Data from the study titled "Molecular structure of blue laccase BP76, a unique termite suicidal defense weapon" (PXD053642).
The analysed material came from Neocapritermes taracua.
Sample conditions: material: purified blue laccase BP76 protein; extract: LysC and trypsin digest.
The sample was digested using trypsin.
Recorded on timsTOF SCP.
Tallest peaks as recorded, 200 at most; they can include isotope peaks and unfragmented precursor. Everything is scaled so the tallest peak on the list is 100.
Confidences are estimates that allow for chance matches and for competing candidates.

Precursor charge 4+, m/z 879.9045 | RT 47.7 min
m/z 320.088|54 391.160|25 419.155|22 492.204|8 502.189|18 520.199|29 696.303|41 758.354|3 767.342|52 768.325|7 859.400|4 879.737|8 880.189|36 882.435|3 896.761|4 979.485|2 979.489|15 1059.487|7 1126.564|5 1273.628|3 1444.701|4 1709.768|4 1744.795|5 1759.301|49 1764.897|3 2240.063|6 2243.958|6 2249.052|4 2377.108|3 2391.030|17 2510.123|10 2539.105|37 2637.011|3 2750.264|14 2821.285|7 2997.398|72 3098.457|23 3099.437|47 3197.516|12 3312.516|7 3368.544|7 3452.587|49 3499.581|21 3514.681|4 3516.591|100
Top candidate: M[Oxidation]GDVTPASDLHHPFHLHGYDFFVIAMDQFR
Assignment confidence: good, 90%
Modifications: oxidation on M1 | Monoisotopic mass: 3515.6180 Da | Intensity explained: 68% | Bond coverage: 11 of 29 | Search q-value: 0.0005 | Protein match: Laccase BP76 (A0A0S3AND7) | Neutral mass: 3515.589 Da | Cleavage: one end was not made by the enzyme | Order taken from the database: M1-G2, P6-H11, P13-D20, V23-I24, M26-R30
Fragment assignments: [(3516.591, "precursor"), (2997.398, "y25"), (320.088, "b3"), (767.342, "y6"), (3099.437, "y26 isotope"), (696.303, "y5"), (520.199, "b5"), (391.160, "a4"), (3098.457, "y26"), (419.155, "b4"), (502.189, "b5-H2O"), (2391.030, "b21"), (979.489, "y8"), (2750.264, "b24"), (3197.516, "y27"), (492.204, "a5"), (2821.285, "b25"), (3312.516, "y28"), (2243.958, "b20"), (2240.063, "y18"), (1126.564, "y9"), (2377.108, "y19"), (1273.628, "y10")]